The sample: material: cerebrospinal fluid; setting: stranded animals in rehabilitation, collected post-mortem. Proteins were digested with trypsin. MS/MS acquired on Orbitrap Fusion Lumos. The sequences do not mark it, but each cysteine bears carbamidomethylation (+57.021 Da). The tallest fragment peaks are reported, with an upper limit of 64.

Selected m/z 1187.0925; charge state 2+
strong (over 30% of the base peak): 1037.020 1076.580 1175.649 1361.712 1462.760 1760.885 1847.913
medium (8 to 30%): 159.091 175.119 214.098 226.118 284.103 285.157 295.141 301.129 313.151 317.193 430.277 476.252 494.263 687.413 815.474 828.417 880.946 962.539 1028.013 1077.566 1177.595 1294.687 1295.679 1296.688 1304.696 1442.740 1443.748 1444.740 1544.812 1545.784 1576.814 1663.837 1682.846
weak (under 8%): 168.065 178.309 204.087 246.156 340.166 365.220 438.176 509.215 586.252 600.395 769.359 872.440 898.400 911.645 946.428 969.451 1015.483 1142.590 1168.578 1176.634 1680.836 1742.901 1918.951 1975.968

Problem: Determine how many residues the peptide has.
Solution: 23 amino acid residues.

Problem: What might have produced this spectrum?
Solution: WNPGASPSNTGEVNFQSGIIAAR
Estimated confidence: confident

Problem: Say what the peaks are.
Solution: 159.091 is imm(W); 175.119 is y1; 226.118 is int PGA; 246.156 is y2; 284.103 is b2-NH3; 301.129 is b2; 313.151 is int PGAS; 317.193 is y3; 430.277 is y4; 438.176 is b4-NH3; 509.215 is b5-NH3; 687.413 is y7; 815.474 is y8; 872.440 is y17-NH3 2+; 880.946 is y17 2+; 962.539 is y9; 1028.013 is y21-H2O 2+; 1037.020 is y21 2+; 1076.580 is y10; 1175.649 is y11; 1304.696 is y12; 1361.712 is y13; 1444.740 is y14-H2O; 1462.760 is y14; 1576.814 is y15; 1663.837 is y16; 1760.885 is y17; 1847.913 is y18; 1918.951 is y19; 1975.968 is y20

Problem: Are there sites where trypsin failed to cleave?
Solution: None present.

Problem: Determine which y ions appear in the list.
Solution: y1, y2, y3, y4, y7, y8, y9, y10, y11, y12, y13, y14, y15, y16, y17, y18, y19, y20 and y21.

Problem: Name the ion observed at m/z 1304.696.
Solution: m/z 1304.696 = y12; the last 12 residues (EVNFQSGIIAAR), charge 1+.